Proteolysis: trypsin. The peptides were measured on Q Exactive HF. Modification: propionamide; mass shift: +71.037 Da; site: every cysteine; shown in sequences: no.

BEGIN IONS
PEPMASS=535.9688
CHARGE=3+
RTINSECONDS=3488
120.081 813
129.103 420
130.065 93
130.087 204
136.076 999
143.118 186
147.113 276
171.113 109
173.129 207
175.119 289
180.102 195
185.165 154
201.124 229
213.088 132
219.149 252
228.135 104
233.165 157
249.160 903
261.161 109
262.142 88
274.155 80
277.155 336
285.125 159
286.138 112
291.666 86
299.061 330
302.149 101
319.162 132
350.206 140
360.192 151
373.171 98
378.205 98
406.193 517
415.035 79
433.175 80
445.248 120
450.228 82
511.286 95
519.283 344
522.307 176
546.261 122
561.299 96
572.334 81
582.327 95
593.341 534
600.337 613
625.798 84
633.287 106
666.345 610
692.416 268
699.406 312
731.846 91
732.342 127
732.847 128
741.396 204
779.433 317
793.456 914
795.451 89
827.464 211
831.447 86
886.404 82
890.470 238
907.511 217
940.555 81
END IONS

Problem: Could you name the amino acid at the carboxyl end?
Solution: Lysine, symbol K.

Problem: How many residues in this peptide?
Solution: The peptide has 15 residues.

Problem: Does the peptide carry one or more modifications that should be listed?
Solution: No modification to report.

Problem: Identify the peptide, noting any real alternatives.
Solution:
- KVAETAVQLFISGDK (confidence 99%)

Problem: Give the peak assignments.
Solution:
mz,ion
147.113,y1
262.142,y2
319.162,y3
406.193,y4
519.283,y5
666.345,y6
779.433,y7
600.337,b6
699.406,b7
350.206,b7++
827.464,b8
940.555,b9
129.103,y1-H2O
130.087,y1-NH3
890.470,y8-NH3
445.248,y8-H2O++
511.286,b5-H2O
582.327,b6-H2O
291.666,b6-H2O++
373.171,int(AETA)
120.081,immonium F

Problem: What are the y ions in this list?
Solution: y1, y2, y3, y4, y5, y6 and y7.

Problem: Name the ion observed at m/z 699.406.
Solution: m/z 699.406 is due to b7, that is, the first 7 residues (KVAETAV), charge 1+.

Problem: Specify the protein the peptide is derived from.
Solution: Eukaryotic peptide chain release factor subunit 1 (ETF1, Q0VCX5), residues 204 to 218.

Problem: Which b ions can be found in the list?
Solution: b6, b7, b8 and b9.